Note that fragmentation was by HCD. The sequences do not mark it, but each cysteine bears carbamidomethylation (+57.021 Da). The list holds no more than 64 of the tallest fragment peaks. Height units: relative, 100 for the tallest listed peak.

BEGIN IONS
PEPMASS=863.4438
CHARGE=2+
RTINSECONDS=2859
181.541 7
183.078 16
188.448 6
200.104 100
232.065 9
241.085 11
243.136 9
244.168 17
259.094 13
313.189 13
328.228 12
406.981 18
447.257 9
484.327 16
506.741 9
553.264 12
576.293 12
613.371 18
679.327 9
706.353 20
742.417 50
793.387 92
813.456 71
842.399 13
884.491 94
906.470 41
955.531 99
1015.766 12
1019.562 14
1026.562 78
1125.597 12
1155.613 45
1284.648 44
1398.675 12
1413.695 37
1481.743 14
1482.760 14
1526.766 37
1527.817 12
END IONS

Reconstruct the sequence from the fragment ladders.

At charge 2+, a precursor m/z of 863.4438 gives a neutral mass of 1724.873 Da.

Starting from water plus a proton (19.018), the y series reads from the C-terminus:
y? 328.228: +309.210 = a stretch of undetermined residues
y? 484.327: +156.099 = R
y? 613.371: +129.044 = E
y? 742.417: +129.046 = E
y? 813.456: +71.039 = A
y? 884.491: +71.035 = A
y? 955.531: +71.040 = A
y? 1026.562: +71.031 = A
y? 1155.613: +129.051 = E
y? 1284.648: +129.035 = E
y? 1413.695: +129.047 = E
y? 1526.766: +113.071 = L/I
Interval from the last y ion to the full peptide (MH+): 199.11 = a gap (could be A + K, or A + Q, in either order)

The b ions, taken from the N-terminus, build up from a proton (1.007):
b2 200.104: +199.097 = a gap (could be A + Q, in either order)
b3 313.189: +113.085 = L/I
b? 842.399: +529.210 = a stretch of undetermined residues
b? 1398.675: +556.276 = a stretch of undetermined residues
MH+ - H2O - last b ion: 309.19 = a stretch of undetermined residues

The steps fix (199.097 Da)LEEEAAAAEER(309.210 Da), where a mass stands for residues that they leave open. Each L may be isoleucine.

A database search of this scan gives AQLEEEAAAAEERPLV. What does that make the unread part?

- AQ: calculated 199.096, observed 199.097
- PLV: calculated 309.205, observed 309.210
The whole peptide comes to 1724.858 Da, against 1724.873 measured.

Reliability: 99%
Peak labels:
* 328.228 = y(3)
* 484.327 = y(4)
* 613.371 = y(5)
* 742.417 = y(6)
* 813.456 = y(7)
* 884.491 = y(8)
* 955.531 = y(9)
* 1026.562 = y(10)
* 1155.613 = y(11)
* 1284.648 = y(12)
* 1413.695 = y(13)
* 1526.766 = y(14)
* 200.104 = b(2)
* 313.189 = b(3)
* 842.399 = b(8)
* 1398.675 = b(13)
* 183.078 = b(2)-NH3
* 553.264 = b(5)-H2O
* 241.085 = internal EE-H2O
* 243.136 = internal LE
* 259.094 = internal EE